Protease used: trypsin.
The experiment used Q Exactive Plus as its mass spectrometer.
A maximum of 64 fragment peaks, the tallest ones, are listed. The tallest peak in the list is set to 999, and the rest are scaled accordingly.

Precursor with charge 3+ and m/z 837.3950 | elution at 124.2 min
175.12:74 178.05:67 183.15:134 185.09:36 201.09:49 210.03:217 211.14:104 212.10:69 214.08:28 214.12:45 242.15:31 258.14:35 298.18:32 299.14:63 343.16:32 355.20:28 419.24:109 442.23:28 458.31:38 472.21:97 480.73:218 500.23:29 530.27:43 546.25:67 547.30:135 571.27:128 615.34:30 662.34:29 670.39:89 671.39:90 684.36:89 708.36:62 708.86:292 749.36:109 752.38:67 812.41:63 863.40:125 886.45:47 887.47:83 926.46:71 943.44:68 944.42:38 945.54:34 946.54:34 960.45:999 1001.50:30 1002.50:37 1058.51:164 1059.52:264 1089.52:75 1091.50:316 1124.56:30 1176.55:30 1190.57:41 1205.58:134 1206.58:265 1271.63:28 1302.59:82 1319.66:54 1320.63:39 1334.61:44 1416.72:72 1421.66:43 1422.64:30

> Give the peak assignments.
175.12 y(1), 201.09 int. AE, 212.10 int. PN, 214.12 b(3), 242.15 int. LQ, 299.14 int. PNS, 343.16 b(4), 419.24 y(3), 472.21 b(5), 480.73 y(8)++, 530.27 y(4)-NH3, 546.25 y(9)++, 547.30 y(4), 571.27 b(6), 684.36 b(7), 749.36 y(6), 812.41 b(8), 863.40 y(7), 926.46 b(9), 943.44 y(8)-NH3, 960.45 y(8), 1089.52 b(10), 1091.50 y(9), 1176.55 b(11), 1190.57 y(10), 1302.59 b(13)-H2O, 1334.61 y(12), 1421.66 y(13)

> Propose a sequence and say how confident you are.
1) AAAEEVLQNYSGSVMPNSDQPFR (prob. 0.99)
Probable second peptide in the scan: GISPLFGDSEPDLAVR, charge 2, m/z 836.94; its peaks: 258.14 b(3), 355.20 b(4), 458.31 y(4), 670.39 y(6), 1001.50 y(9), 1058.51 y(10), 1205.58 y(11)